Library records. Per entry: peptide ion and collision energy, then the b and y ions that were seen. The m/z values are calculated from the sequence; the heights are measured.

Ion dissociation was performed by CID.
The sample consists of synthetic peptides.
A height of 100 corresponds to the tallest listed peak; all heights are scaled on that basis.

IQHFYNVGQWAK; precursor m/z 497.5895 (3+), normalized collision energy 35
147.113 1 y1
218.150 1 y2
242.150 1 b2
263.642 1 b4++
266.648 1 y4++
295.158 4 y5++
344.692 8 y6++
345.174 8 b5++
379.209 9 b3
402.195 12 b6++
404.229 8 y3
451.730 19 b7++
480.240 6 b8++
483.246 2 y8++
526.277 2 b4
532.288 10 y4
544.270 1 b9++
556.780 2 y9++
589.309 100 y5
625.309 4 y10++
637.309 1 b10++
672.828 4 b11++
688.378 14 y6
689.339 14 y11++
689.341 14 b5
802.421 6 y7
803.383 16 b6
902.452 3 b7
959.473 1 b8
965.484 1 y8
1087.532 1 b9
1112.552 1 y9

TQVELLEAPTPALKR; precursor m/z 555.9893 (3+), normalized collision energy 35
175.119 1 y1
230.114 12 b2
244.171 1 y4++
292.698 1 y5++
303.214 1 y2
329.182 3 b3
343.221 1 y6++
391.748 4 y7++
416.298 1 y3
427.266 7 y8++
458.225 1 b4
487.335 1 y4
491.788 6 y9++
548.330 4 y10++
571.309 1 b5
584.388 3 y5
604.872 5 y11++
669.393 27 y12++
684.393 1 b6
685.436 1 y6
718.927 100 y13++
782.488 5 y7
782.956 5 y14++
813.435 2 b7
853.525 1 y8
884.472 1 b8
981.525 1 b9
982.568 1 y9
1082.573 1 b10
1095.652 1 y10
1208.736 1 y11

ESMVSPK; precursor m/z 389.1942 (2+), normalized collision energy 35
147.113 8 y1
217.082 6 b2
244.166 6 y2
281.157 3 y5++
324.673 1 y6++
331.198 100 y3
348.122 1 b3
430.266 15 y4
447.191 1 b4
534.223 3 b5
561.307 2 y5
631.276 1 b6
648.339 1 y6

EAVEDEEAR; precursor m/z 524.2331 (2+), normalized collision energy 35
175.119 9 y1
201.087 9 b2
246.156 28 y2
252.624 1 y4++
300.155 6 b3
310.138 1 y5++
374.659 16 y6++
375.199 39 y3
424.193 50 y7++
429.198 6 b4
504.241 43 y4
544.225 2 b5
619.268 100 y5
673.268 2 b6
748.311 91 y6
802.310 4 b7
847.379 18 y7
873.347 2 b8
918.416 1 y8

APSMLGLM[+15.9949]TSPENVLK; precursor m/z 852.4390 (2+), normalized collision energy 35
256.129 1 b3
260.197 5 y2
359.265 8 y3
387.170 9 b4
444.245 1 y8++
473.308 14 y4
500.254 19 b5
557.275 8 b6
574.305 2 y10++
602.351 3 y5
659.358 10 y12++
670.359 23 b7
699.404 74 y6
724.878 5 y13++
768.394 9 y14++
786.436 40 y7
816.920 14 y15++
817.395 35 b8
887.483 50 y8
918.442 12 b9
1005.474 22 b10
1034.519 50 y9
1102.527 2 b11
1147.603 21 y10
1204.624 100 y11
1231.570 8 b12
1317.708 23 y12
1345.613 4 b13
1444.681 13 b14
1448.749 3 y13
1535.781 6 y14
1557.765 13 b15

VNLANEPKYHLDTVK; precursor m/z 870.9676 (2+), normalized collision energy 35
246.181 1 y2
327.203 8 b3
347.229 11 y3
398.240 5 b4
438.235 3 y7++
462.256 10 y4
502.282 1 y8++
512.283 4 b5
515.272 1 b9++
550.809 5 y9++
575.340 8 y5
615.330 3 y10++
640.343 5 b11++
641.325 18 b6
672.351 11 y11++
697.857 16 b12++
707.870 20 y12++
712.399 17 y6
738.378 3 b7
748.381 22 b13++
764.412 30 y13++
797.915 26 b14++
821.433 18 y14++
875.462 6 y7
1003.557 6 y8
1029.536 11 b9
1100.610 100 y9
1166.595 9 b10
1229.652 15 y10
1279.679 12 b11
1343.695 27 y11
1394.706 28 b12
1414.733 11 y12
1495.754 5 b13
1527.817 2 y13
1594.822 4 b14
1641.859 1 y14

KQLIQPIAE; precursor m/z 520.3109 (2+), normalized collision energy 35
148.060 3 y1
219.098 33 y2
242.168 1 b4++
257.161 1 b2
306.197 1 b5++
332.182 1 y3
354.724 5 b6++
370.245 5 b3
411.266 14 b7++
429.234 98 y4
446.784 39 b8++
483.329 49 b4
557.293 43 y5
611.388 100 b5
670.377 4 y6
708.440 2 b6
783.461 3 y7
821.524 82 b7
892.561 36 b8
911.520 1 y8

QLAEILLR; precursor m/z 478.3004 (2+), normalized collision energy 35
175.119 16 y1
242.150 13 b2
257.689 1 y4++
288.203 44 y2
313.187 5 b3
322.211 2 y5++
357.729 10 y6++
401.287 100 y3
442.230 3 b4
514.371 83 y4
555.314 2 b5
643.414 25 y5
668.398 2 b6
714.451 38 y6
781.482 1 b7
827.535 1 y7